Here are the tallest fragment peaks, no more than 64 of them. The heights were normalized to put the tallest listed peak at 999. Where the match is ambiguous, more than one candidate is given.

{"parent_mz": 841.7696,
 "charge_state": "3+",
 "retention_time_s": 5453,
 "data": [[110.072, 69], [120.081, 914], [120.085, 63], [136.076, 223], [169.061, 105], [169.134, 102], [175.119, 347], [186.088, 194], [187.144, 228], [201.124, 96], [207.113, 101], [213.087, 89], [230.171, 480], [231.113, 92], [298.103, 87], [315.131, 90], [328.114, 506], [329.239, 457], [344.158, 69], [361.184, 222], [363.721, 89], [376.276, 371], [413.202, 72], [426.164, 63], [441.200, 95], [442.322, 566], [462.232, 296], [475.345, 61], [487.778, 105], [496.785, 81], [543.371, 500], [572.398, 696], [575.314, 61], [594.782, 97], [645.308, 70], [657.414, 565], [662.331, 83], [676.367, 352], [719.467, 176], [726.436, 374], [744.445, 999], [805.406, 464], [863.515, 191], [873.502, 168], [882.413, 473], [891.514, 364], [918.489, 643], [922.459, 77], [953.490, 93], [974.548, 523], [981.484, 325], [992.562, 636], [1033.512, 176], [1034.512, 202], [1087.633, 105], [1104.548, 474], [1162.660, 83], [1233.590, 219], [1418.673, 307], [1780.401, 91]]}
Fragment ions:
b5 744.445
immonium F 120.081
y8 918.489
b7 992.562
b2 442.322
b4 657.414
b7-H2O 974.548
b3 543.371
whole tag 230.171
y10 1104.548
y7 805.406
b1 329.239
b5-H2O 726.436
b6 891.514
y6 676.367
y1 175.119
y13 1418.673
y4 462.232
y3 361.184
y11 1233.590
y9 iso1 1034.512
GQ internal 186.088
a6 863.515
y9 1033.512
b6-H2O 873.502
b8-H2O 1087.633
GQE internal 315.131
b9 1162.660
y3-NH3 344.158
y5 575.314
Hits: {"[TMT6plex]-VLTNSFTIGQEADIETLTGER": "99%"}
PTMs: a TMT 6/10/11-plex tag on the N-terminus | Elemental formula: C106[13C]4H180N27[15N]O39 | Calculated monoisotopic mass: 2522.3067 Da | Mass error: -7.8 ppm | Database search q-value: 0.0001 | Protein: Fatty acid binding protein 1-B.1 (fabp1b.1, Q4VBT1) | Residues: 58-78 | Precursor neutral mass: 2522.287 Da | Order not shown by the fragments: G19-E20

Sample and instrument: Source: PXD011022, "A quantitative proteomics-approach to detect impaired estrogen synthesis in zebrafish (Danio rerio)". The sample was obtained from Danio rerio. Zebrafish were exposed for 21 days to the aromatase inhibitor fadrozole at 0, 0.1, 1 and 10 µg/L in a fish short-term reproduction assay to link aromatase inhibition with reproductive effects. Liver and gonad proteomes of each sex were quantified by TMT-6plex, with the dose groups and replicates pooled into one multiplexed run per tissue. Sample conditions: material: liver; time: 21 days exposure. The digestion used trypsin. Instrument for these spectra: Q Exactive.